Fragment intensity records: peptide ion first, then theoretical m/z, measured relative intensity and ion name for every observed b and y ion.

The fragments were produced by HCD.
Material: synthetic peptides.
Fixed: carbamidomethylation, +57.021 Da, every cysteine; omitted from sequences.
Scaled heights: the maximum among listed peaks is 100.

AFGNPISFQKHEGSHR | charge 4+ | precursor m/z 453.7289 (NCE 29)
[175.119, 13] [y(1)] [219.113, 12] [b(2)] [276.134, 3] [b(3)] [312.178, 3] [y(2)] [361.670, 7] [y(6)++] [390.177, 11] [b(4)] [404.867, 2] [y(10)+++] [425.718, 3] [y(7)++]
[442.562, 3] [y(11)+++] [456.231, 10] [y(4)] [474.913, 61] [y(12)+++] [487.230, 4] [b(5)] [489.747, 4] [y(8)++] [512.927, 5] [y(13)+++] [531.934, 6] [y(14)+++] [563.281, 14] [y(9)++]
[580.957, 7] [y(15)+++] [585.274, 11] [y(5)] [600.314, 4] [b(6)] [606.797, 100] [y(10)++] [614.317, 3] [b(11)++] [663.339, 18] [y(11)++] [711.865, 57] [y(12)++] [722.333, 19] [y(6)]
[850.428, 6] [y(7)]

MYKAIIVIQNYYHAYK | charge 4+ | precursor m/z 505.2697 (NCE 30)
[147.113, 28] [y(1)] [295.111, 7] [b(2)] [310.176, 26] [y(2)] [341.171, 4] [y(5)++] [360.709, 6] [b(6)++] [381.213, 33] [y(3)] [400.533, 10] [y(9)+++] [410.243, 2] [b(7)++]
[422.703, 8] [y(6)++] [423.206, 17] [b(3)] [479.725, 19] [y(7)++] [494.243, 38] [b(4)] [518.272, 37] [y(4)] [543.754, 43] [y(8)++] [600.296, 71] [y(9)++] [607.327, 100] [b(5)]
[649.830, 31] [y(10)++] [681.336, 43] [y(5)] [720.411, 76] [b(6)] [798.433, 2] [y(13)++] [819.480, 34] [b(7)] [844.399, 28] [y(6)] [958.442, 72] [y(7)] [1086.500, 32] [y(8)]
[1199.584, 7] [y(9)]

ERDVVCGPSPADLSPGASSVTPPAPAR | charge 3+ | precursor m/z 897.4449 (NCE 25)
[172.108, 1] [y(3)++] [175.119, 2] [y(1)] [246.156, 1] [y(2)] [256.153, 2] [y(5)++] [286.151, 2] [b(2)] [304.679, 32] [y(6)++] [343.209, 14] [y(3)] [355.203, 4] [y(7)++]
[401.178, 2] [b(3)] [414.246, 2] [y(4)] [500.246, 8] [b(4)] [500.729, 2] [b(9)++] [511.299, 9] [y(5)] [549.256, 1] [b(10)++] [584.774, 3] [b(11)++] [599.315, 26] [b(5)]
[604.325, 100] [y(13)++] [608.352, 90] [y(6)] [642.288, 20] [b(12)++] [647.841, 17] [y(14)++] [698.830, 13] [b(13)++] [709.399, 51] [y(7)] [742.346, 24] [b(14)++] [759.345, 14] [b(6)]
[790.872, 2] [b(15)++] [808.468, 14] [y(8)] [816.367, 6] [b(7)] [819.383, 3] [b(16)++] [845.942, 6] [y(18)++] [854.902, 6] [b(17)++] [895.500, 16] [y(9)] [898.418, 13] [b(18)++]
[937.984, 1] [y(20)++] [941.934, 2] [b(19)++] [966.495, 2] [y(21)++] [982.532, 21] [y(10)] [991.468, 2] [b(20)++] [1000.452, 18] [b(9)] [1041.992, 4] [b(21)++] [1046.510, 2] [y(22)++]
[1053.569, 4] [y(11)] [1110.590, 7] [y(12)] [1168.542, 4] [b(11)] [1207.643, 53] [y(13)] [1283.568, 9] [b(12)] [1294.675, 11] [y(14)] [1396.653, 9] [b(13)] [1407.759, 2] [y(15)]
[1483.685, 32] [b(14)] [1522.786, 1] [y(16)] [1690.876, 1] [y(18)]

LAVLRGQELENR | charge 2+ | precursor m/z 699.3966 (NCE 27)
[175.119, 24] [y(1)] [185.128, 15] [b(2)] [284.197, 22] [b(3)] [289.162, 100] [y(2)] [501.260, 18] [y(8)++] [531.289, 43] [y(4)] [553.382, 19] [b(5)] [612.341, 11] [b(11)++]
[738.462, 9] [b(7)] [845.411, 40] [y(7)] [867.505, 37] [b(8)] [1109.631, 87] [b(10)] [1223.674, 21] [b(11)]

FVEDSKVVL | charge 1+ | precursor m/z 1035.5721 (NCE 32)
[247.144, 31] [b(2)] [376.187, 10] [b(3)] [458.334, 11] [y(4)] [491.214, 21] [b(4)] [545.366, 10] [y(5)] [578.246, 20] [b(5)] [660.393, 12] [y(6)] [706.341, 43] [b(6)]
[805.409, 100] [b(7)] [904.477, 50] [b(8)]

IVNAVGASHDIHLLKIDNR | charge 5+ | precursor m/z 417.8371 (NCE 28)
[175.119, 8] [y(1)] [213.160, 17] [b(2)] [289.162, 39] [y(2)] [323.188, 6] [y(5)++] [327.203, 10] [b(3)] [398.240, 9] [b(4)] [404.189, 6] [y(3)] [458.593, 11] [y(11)+++]
[487.604, 19] [y(12)+++] [511.283, 8] [y(13)+++] [517.273, 19] [y(4)] [530.290, 100] [y(14)+++] [561.343, 9] [y(9)++] [563.313, 35] [y(15)+++] [586.992, 7] [y(16)+++] [618.857, 6] [y(10)++]
[625.006, 7] [y(17)+++] [645.368, 16] [y(5)] [730.902, 12] [y(12)++] [758.452, 17] [y(6)] [794.931, 23] [y(14)++] [844.466, 9] [y(15)++]

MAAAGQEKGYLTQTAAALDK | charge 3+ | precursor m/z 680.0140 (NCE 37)
[147.113, 29] [y(1)] [203.085, 100] [b(2)] [262.140, 60] [y(2)] [274.122, 71] [b(3)] [345.159, 7] [b(4)] [375.224, 37] [y(3)] [446.261, 38] [y(4)] [517.298, 36] [y(5)]
[530.239, 2] [b(6)] [588.335, 28] [y(6)] [659.282, 1] [b(7)] [689.383, 35] [y(7)] [690.380, 17] [y(13)++] [754.901, 2] [y(14)++] [787.377, 3] [b(8)] [817.441, 12] [y(8)]
[844.398, 9] [b(9)] [847.441, 9] [y(16)++] [882.960, 4] [y(17)++] [918.479, 29] [y(18)++] [918.489, 29] [y(9)] [953.997, 2] [y(19)++] [1007.461, 6] [b(10)] [1031.573, 8] [y(10)]
[1120.546, 2] [b(11)] [1194.636, 4] [y(11)] [1251.658, 14] [y(12)] [1379.753, 5] [y(13)]

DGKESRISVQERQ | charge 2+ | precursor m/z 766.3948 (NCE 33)
[147.076, 5] [y(1)] [301.151, 1] [b(3)] [303.178, 10] [y(2)] [430.193, 3] [b(4)] [432.220, 2] [y(3)] [437.225, 1] [b(8)++] [517.225, 1] [b(5)] [550.788, 1] [b(10)++]
[551.802, 25] [y(9)++] [560.279, 2] [y(4)] [615.310, 2] [b(11)++] [616.323, 1] [y(10)++] [659.347, 1] [y(5)] [673.326, 4] [b(6)] [680.371, 2] [y(11)++] [693.360, 19] [b(12)++]
[708.881, 100] [y(12)++] [746.379, 8] [y(6)] [786.410, 1] [b(7)] [859.463, 7] [y(7)] [873.442, 1] [b(8)] [972.511, 2] [b(9)] [1100.569, 2] [b(10)] [1229.612, 3] [b(11)]
[1231.639, 1] [y(10)]